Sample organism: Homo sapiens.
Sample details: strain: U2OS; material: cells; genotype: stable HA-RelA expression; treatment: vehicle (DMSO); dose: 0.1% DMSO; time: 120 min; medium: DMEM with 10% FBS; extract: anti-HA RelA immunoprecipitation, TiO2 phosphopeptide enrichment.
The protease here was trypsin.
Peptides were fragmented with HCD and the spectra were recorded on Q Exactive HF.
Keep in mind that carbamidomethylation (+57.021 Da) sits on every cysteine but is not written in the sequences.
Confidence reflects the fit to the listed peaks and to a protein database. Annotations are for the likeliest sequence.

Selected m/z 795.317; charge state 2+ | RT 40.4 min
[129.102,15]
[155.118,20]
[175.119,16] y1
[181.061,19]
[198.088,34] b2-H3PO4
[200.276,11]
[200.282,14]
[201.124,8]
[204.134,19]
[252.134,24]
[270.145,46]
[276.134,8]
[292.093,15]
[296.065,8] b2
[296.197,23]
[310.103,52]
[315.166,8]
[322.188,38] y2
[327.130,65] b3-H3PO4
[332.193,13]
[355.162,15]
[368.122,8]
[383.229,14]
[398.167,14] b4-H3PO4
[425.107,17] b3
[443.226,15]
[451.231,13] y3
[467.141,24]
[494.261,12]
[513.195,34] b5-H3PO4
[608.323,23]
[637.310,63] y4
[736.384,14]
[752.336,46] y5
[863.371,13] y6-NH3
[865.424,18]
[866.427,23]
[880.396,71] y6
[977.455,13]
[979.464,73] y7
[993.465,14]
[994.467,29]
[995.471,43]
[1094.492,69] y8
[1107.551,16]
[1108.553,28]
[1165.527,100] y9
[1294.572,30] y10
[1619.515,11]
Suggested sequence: S(ph)QEADVQDWEFR (99%)
Formula: C65H93N18O27P
Calculated monoisotopic mass: 1588.6195 Da
Explained intensity: 53%
Backbone bonds with an ion: 10 of 11
Protein match: 182 kDa tankyrase-1-binding protein (TNKS1BP1, Q9C0C2)
Protein positions: 836-847
Residues the ladder does not order: S1-Q2